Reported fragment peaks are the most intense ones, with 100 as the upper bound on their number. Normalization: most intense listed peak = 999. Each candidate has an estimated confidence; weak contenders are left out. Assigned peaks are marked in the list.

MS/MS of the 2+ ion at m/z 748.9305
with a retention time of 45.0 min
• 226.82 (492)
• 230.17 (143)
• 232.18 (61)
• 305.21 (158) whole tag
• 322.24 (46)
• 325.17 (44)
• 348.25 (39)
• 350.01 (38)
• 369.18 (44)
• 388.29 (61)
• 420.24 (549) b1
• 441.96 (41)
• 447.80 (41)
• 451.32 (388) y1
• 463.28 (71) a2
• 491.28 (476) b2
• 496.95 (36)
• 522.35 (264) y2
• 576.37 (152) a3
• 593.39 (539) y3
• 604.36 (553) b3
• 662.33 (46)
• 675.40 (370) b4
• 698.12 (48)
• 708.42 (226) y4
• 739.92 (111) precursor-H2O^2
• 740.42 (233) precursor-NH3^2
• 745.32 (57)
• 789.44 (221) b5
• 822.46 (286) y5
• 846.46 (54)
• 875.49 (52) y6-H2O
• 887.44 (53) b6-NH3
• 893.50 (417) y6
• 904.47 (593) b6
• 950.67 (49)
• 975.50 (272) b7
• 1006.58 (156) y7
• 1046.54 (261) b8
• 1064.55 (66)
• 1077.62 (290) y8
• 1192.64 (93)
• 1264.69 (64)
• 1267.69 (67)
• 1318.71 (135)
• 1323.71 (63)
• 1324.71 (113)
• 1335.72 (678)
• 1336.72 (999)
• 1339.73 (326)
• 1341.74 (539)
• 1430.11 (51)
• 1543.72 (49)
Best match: (+304.21)-DAIANDAAK(+304.21), probability 99%
Precursor mass error: -1.8 ppm; Backbone bonds with an ion: 8 of 8; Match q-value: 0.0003; Protein's organism: Bdellovibrio bacteriovorus; Neutral mass: 1495.846 Da; Order not shown by the fragments: none

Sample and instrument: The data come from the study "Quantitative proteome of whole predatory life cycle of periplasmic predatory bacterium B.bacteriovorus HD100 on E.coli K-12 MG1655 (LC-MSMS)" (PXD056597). The origin of the sample is Bdellovibrio bacteriovorus HD100. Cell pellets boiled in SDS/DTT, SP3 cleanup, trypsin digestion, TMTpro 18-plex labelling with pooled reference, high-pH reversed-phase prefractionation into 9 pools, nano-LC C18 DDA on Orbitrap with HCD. Sample conditions: strain: HD100 and K-12 MG1655; material: cell pellet; genotype: wild type; medium: Ca/HEPES buffer. Digested with trypsin. Instrument used: Orbitrap Fusion Lumos.